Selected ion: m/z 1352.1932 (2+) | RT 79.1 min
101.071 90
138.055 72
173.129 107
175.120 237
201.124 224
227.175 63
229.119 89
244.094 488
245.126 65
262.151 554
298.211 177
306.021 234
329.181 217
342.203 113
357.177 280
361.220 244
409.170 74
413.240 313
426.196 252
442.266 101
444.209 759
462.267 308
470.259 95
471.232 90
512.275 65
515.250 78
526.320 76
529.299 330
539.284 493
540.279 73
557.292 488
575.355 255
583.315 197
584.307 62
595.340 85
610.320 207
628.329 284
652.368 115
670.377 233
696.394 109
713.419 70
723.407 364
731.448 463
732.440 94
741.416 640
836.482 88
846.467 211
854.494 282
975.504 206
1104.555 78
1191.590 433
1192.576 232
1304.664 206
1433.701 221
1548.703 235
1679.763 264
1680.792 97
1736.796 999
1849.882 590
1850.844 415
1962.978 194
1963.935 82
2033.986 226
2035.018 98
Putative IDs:
* SLQDIIAILGMDELSEEDK(+27.99)LTVSR, probability 90%
PTMs: formylation on K19 | Elemental formula: C115H195N29O43S | Calculated monoisotopic mass: 2702.3684 Da | Cleavages seen: 21 of 23 | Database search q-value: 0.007 | Protein's organism: Homo sapiens | Measured neutral mass: 2702.372 Da | Order not shown by the fragments: S1-L2, M11-D12
Peaks accounted for:
101.071 90 Q immonium
138.055 72 ?
173.129 107 a2+
175.120 237 y1+
201.124 224 b2+
227.175 63 int II
229.119 89 int DI
244.094 488 int QD
245.126 65 y2-NH3+
262.151 554 y2+
298.211 177 int IIA
306.021 234 ?
329.181 217 b3+
342.203 113 int DII
357.177 280 int LQD
361.220 244 y3+
409.170 74 ?
413.240 313 int DIIA
426.196 252 b4-H2O+
442.266 101 ?
444.209 759 b4+
462.267 308 y4+
470.259 95 int LQDI
471.232 90 ?
512.275 65 ?
515.250 78 ?
526.320 76 ?
529.299 330 a5+
539.284 493 b5-H2O+
540.279 73 ?
557.292 488 b5+
575.355 255 y5+
583.315 197 ?
584.307 62 ?
595.340 85 ?
610.320 207 ?
628.329 284 ?
652.368 115 b6-H2O+
670.377 233 b6+
696.394 109 ?
713.419 70 y6-H2O+
723.407 364 b7-H2O+
731.448 463 y6+
732.440 94 ?
741.416 640 b7+
836.482 88 b8-H2O+
846.467 211 y7+
854.494 282 b8+
975.504 206 y8+
1104.555 78 y9+
1191.590 433 y10+
1192.576 232 ?
1304.664 206 y11+
1433.701 221 y12+
1548.703 235 ?
1679.763 264 y14+
1680.792 97 ?
1736.796 999 y15+
1849.882 590 y16+
1850.844 415 ?
1962.978 194 y17+
1963.935 82 ?
2033.986 226 y18+
2035.018 98 ?

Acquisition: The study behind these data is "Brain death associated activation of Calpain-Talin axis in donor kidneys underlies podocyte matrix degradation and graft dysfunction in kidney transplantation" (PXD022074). Sample from Homo sapiens. The digest was prepared with trypsin. The mass spectrometer used for acquisition was Q Exactive HF.